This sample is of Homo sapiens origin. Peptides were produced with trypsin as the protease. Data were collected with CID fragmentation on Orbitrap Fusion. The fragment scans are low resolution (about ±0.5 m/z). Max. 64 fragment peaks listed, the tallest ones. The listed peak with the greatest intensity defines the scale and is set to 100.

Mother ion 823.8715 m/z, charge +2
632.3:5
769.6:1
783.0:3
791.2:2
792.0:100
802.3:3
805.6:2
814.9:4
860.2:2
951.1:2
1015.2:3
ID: (tmt)-TGEDVEM(ox)AC(cam)SFR
Confidence in the match: 60%
Fragment assignments: 1015.2 is y8; 632.3 is b4; 860.2 is b6; 814.9 is parent-H2O(2+)